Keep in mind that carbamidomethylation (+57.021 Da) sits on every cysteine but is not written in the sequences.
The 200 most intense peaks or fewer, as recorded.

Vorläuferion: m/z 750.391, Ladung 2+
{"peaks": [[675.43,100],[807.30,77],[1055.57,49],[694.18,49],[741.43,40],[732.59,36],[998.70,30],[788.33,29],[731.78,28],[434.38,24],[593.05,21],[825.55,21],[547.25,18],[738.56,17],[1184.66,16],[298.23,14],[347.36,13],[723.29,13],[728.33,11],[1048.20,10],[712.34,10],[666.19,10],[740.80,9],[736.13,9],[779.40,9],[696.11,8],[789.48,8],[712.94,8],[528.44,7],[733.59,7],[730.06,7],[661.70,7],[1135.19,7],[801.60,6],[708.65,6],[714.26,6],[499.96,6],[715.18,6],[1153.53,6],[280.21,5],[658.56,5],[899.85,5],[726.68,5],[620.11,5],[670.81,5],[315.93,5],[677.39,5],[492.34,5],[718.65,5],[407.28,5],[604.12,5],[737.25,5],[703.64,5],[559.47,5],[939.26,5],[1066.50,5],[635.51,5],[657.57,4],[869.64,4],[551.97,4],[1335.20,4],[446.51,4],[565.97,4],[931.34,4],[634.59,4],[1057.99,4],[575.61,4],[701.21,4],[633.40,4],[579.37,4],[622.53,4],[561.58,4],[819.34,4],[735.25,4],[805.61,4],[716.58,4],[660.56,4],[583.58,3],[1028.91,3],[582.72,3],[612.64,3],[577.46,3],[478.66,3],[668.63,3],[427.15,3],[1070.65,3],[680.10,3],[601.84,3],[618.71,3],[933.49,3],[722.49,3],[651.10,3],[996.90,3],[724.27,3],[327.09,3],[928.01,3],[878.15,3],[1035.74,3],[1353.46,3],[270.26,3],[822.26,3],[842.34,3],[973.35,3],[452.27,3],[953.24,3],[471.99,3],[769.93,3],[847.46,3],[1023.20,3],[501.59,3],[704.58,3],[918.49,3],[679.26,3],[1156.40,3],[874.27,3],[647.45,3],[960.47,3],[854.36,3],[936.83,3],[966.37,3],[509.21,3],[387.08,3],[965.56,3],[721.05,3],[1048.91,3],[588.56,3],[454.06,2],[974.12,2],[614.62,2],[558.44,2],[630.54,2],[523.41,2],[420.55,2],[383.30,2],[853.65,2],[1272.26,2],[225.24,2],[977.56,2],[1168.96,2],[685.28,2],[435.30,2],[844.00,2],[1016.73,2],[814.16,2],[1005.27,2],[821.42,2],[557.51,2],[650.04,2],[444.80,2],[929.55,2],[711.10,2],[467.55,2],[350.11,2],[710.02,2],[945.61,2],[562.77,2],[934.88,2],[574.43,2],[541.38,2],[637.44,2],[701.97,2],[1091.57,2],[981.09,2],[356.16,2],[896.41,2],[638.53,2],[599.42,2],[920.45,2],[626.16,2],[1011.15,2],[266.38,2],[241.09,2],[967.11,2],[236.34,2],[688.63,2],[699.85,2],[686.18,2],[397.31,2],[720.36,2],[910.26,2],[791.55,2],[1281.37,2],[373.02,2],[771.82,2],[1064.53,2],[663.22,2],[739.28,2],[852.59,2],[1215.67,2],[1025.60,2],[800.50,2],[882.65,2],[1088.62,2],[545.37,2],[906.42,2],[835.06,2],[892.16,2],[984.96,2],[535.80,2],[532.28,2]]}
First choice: EWEGPLIQISGE(+14.02)K
Confidence: probable
Modifications: methylation on E12 | Formula: C68H106N16O22 | Theoretical neutral mass: 1498.7668 Da | Intensity explained: 40% | Backbone bonds with an ion: 8 of 12 | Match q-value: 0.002 | Precursor neutral mass: 1498.767 Da
Interpreted peaks:
298.23 b2-H2O+
347.36 y3+
427.15 b3-H2O+
434.38 y4+
435.30 y4+ 13C
547.25 y5+
593.05 y11++
675.43 y6+
712.34 b6+
741.43 prec-H2O++
788.33 y7+
789.48 y7+ 13C
807.30 b7-H2O+
825.55 b7+
998.70 y9+
1055.57 y10+
1066.50 b9+
1153.53 b10+
1184.66 y11+

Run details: Sample origin: Verticillium longisporum. The study compares the secreted proteins (exoproteome) of the vascular plant pathogen Verticillium longisporum grown in different media, including non-plant media, pectin-rich simulated xylem medium and xylem sap extracted from Brassica napus. Pre-grown mycelium was shifted into each medium for four days, and supernatant proteins were analysed by gel-based label-free LC-MS/MS. Conditions of this sample: strain: Vl43; material: culture supernatant (exoproteome); medium: simulated xylem medium; time: 4 days in test medium after 4 days pre-culture. Protease used: trypsin. Setup: LTQ Orbitrap Velos, CID. Fragment m/z values are accurate only to about 0.5.